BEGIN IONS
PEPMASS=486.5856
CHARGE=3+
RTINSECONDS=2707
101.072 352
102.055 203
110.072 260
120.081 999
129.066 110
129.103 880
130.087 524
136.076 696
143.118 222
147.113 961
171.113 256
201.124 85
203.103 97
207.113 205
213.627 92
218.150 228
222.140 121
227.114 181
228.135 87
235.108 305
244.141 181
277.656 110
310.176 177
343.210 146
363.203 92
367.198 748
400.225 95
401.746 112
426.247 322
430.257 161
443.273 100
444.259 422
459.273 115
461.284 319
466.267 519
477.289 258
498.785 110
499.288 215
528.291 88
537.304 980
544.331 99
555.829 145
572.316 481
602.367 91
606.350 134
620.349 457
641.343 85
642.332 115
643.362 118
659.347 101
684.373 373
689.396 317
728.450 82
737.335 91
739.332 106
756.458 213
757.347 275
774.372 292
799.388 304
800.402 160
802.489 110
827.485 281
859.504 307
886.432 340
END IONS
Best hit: SRVTQSN[Deamidated]FAVGYK, confident, 99%
Modified residues: deamidation on N7; Chemical formula: C64H100N18O21; Bonds covered: 11 of 12; Protein match: Non-selective voltage-gated ion channel VDAC1 (Vdac1, Q60932); Residues: 175-187; Observed mass: 1456.735 Da; Residues whose order the peaks leave open: S1-R2
Fragment matches:
immonium Q: 101.072
immonium F: 120.081
y1-H2O: 129.103
y1-NH3: 130.087
immonium Y: 136.076
internal AV-CO: 143.118
y1: 147.113
internal AV: 171.113
internal VT: 201.124
b4-H2O++: 213.627
b2-NH3: 227.114
internal AVG: 228.135
b2: 244.141
b5-H2O++: 277.656
y2: 310.176
b3: 343.210
y3: 367.198
b4-H2O: 426.247
b4: 444.259
y4: 466.267
y5: 537.304
b5: 572.316
b6-H2O: 641.343
b6: 659.347
y6: 684.373
b7-NH3: 757.347
b7: 774.372
y8: 886.432

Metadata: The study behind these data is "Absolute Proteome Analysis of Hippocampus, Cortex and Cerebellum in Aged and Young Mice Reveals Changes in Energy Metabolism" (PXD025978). The sample derives from Mus musculus. Proteolysis was carried out with trypsin. Spectra were acquired by HCD fragmentation; the instrument was Q Exactive HF.